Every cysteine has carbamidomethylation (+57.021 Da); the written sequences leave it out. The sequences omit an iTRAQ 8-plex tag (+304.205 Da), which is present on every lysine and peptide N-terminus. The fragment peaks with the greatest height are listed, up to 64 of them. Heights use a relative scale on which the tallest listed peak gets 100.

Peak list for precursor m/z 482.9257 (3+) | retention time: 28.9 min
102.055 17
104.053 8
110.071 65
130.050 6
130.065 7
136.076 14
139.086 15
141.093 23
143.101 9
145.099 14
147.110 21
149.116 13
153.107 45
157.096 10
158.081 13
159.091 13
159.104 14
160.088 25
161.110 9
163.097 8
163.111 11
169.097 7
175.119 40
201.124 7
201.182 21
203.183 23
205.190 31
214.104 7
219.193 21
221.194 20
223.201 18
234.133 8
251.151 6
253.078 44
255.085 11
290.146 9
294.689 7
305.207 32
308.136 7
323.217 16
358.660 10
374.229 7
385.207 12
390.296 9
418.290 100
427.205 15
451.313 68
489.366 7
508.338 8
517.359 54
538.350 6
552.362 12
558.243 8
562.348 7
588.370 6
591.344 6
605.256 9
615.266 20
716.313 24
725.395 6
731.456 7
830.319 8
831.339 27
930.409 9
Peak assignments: [(104.053, "immonium M"), (110.071, "immonium H"), (175.119, "y1"), (214.104, "y3^2"), (290.146, "y2"), (308.136, "y5^2"), (358.660, "y6^2"), (390.296, "a1"), (418.290, "b1"), (427.205, "y3"), (489.366, "a2"), (517.359, "b2"), (558.243, "y4"), (615.266, "y5"), (716.313, "y6"), (731.456, "b4"), (831.339, "y7"), (930.409, "y8")]
Ranking:
- LVVDTGMHDR	0.99
Precursor mass error: -3.5 ppm
Explained intensity: 37%
Bond coverage: 9 of 9
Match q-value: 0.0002
Protein: DUF885 domain-containing protein (C7M84_006195, A0A423TFI1)
Protein positions: 536-545
Organism: Penaeus vannamei
Order not fixed by the main ion series: none

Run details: Taxonomy: Penaeus vannamei. Sample conditions: material: hepatopancreas; treatment: white spot syndrome virus infection; time: 12 h post infection. Proteins were proteolysed with trypsin. Instrument of acquisition: Q Exactive HF.